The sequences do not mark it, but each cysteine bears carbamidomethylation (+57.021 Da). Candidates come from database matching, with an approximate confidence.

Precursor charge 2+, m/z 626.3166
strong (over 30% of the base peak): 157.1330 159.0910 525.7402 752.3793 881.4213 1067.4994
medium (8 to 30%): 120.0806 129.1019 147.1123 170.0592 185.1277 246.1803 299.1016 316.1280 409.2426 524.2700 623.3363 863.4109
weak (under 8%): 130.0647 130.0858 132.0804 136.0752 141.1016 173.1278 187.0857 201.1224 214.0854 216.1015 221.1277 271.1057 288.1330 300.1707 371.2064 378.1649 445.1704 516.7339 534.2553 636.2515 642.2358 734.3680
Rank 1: ALWEEVDYVK
Conf.: 99%
Elemental formula: C59H86N12O18
Theoretical neutral mass: 1250.6183 Da
Precursor mass error: +0.3 ppm
Matched intensity: 83%
Residues whose order the peaks leave open: A1-L2
Marked peaks: 129.1019: y1-H2O, 130.0858: y1-NH3, 136.0752: Imm-Y, 147.1123: y1, 157.1330: a2, 159.0910: Imm-W, 185.1277: b2, 246.1803: y2, 288.1330: int WE-CO, 300.1707: int LW, 316.1280: int WE, 371.2064: b3, 378.1649: int VDY, 409.2426: y3, 445.1704: int WEE, 524.2700: y4, 525.7402: y8-NH3 2+, 534.2553: y8 2+, 623.3363: y5, 734.3680: y6-H2O, 752.3793: y6, 863.4109: y7-H2O, 881.4213: y7, 1067.4994: y8

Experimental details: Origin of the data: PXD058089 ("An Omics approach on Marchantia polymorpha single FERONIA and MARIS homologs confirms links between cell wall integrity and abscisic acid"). Material from Marchantia polymorpha was analysed. The sample: run type: fraction series; material: thallus with rhizoids; pooled conditions: Tak-1, Tak-2, Mpfer-1, Mpmri-1; extract: strong cation exchange fractionation; fraction: SCX fraction 7. For digestion, trypsin was used. Instrument used: Q Exactive Plus. Fragmentation used: HCD.